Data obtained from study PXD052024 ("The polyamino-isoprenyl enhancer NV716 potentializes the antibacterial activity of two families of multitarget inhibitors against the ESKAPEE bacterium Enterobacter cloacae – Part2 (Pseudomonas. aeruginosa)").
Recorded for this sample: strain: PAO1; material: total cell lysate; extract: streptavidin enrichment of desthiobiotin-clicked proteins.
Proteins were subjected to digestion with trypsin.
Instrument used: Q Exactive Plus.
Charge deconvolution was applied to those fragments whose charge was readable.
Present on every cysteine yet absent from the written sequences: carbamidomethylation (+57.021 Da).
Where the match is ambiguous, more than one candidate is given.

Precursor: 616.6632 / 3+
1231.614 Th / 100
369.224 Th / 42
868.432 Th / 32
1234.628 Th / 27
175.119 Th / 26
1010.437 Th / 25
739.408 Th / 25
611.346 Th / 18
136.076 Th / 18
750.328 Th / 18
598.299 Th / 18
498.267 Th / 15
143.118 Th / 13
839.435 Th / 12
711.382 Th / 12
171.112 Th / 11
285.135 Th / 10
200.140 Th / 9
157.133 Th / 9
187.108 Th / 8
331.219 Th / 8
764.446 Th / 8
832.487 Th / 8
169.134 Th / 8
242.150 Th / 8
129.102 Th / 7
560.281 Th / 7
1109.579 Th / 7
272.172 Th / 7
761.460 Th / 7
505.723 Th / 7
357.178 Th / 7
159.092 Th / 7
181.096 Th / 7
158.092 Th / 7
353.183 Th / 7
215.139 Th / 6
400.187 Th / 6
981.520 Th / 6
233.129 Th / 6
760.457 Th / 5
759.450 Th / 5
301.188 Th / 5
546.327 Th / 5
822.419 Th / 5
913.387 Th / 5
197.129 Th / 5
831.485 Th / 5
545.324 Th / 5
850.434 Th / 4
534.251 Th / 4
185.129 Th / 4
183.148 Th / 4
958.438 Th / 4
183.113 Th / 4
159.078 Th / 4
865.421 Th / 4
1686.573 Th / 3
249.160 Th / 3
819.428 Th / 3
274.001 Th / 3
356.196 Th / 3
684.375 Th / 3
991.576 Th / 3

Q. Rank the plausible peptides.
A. VAVFHQGEIQQIEPPR (confidence 0.99)

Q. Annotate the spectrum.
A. 175.12 = y_1, 272.17 = y_2, 369.22 = y_3, 498.27 = y_4, 611.35 = y_5, 739.41 = y_6, 839.44 = y_14^2, 171.11 = b_2, 868.43 = b_8, 981.52 = b_9, 1109.58 = b_10, 158.09 = y_1-NH3, 143.12 = a_2

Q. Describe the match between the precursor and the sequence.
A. By calculation the m/z is 616.6636, which means an error of -0.7 ppm.

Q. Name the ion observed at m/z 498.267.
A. Ion y_4 is the peak at m/z 498.267: the last 4 residues (EPPR), charge 1+.

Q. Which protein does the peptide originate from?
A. Spermidine/putrescine import ATP-binding protein PotA (potA_1, A0A069QCI3), residues 212 to 227; number of other genes with the same peptide: 1.